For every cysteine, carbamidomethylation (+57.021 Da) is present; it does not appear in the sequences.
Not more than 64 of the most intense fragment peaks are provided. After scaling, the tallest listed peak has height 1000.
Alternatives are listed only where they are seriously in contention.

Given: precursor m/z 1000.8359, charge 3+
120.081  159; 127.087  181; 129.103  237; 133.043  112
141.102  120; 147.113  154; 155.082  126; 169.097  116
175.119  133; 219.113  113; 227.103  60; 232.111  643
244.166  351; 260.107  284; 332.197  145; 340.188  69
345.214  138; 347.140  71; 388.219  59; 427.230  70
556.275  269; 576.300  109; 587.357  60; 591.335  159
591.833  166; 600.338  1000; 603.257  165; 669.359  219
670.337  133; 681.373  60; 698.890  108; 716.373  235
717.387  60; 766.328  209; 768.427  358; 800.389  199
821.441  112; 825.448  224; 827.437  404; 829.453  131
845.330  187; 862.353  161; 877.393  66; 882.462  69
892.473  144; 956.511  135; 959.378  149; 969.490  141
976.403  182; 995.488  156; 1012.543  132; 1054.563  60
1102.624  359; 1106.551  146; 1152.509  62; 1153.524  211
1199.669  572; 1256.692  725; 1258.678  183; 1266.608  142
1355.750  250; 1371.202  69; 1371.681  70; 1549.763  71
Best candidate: CVSCQNLNPSNKELVGPPLAETVFTPK with an M+1 precursor (confidence 90%)
Mods: only the fixed ones
Explained intensity: 62%
Bond coverage: 14 of 26
Protein: E3 SUMO-protein ligase RanBP2 (RANBP2, P49792)
Residues: 1372-1398
Taxon: Homo sapiens
Stretches of unproven order: C1-V2, C4-L7, P9-E13, P18-L19, E21-F24
Fragment assignments:
600.338 y11²⁺
1256.692 y12
232.111 a2
1199.669 y11
1102.624 y10
244.166 y2
260.107 b2
556.275 internal PSNKE
1355.750 y13
129.103 y1-H2O
669.359 internal PSNKEL
766.328 b13²⁺
845.330 b7-NH3
976.403 b8
127.087 internal GP-CO
591.833 y11-NH3²⁺
862.353 b7
120.081 Imm-F
591.335 y11-H2O²⁺
147.113 y1
959.378 b8-NH3
892.473 y8
345.214 y3
1012.543 y19²⁺
155.082 internal GP
133.043 a1
821.441 y7
347.140 b3
427.230 internal PSNK

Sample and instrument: Origin (species): Homo sapiens. Protease for the digest: trypsin. Fragmentation was carried out by HCD.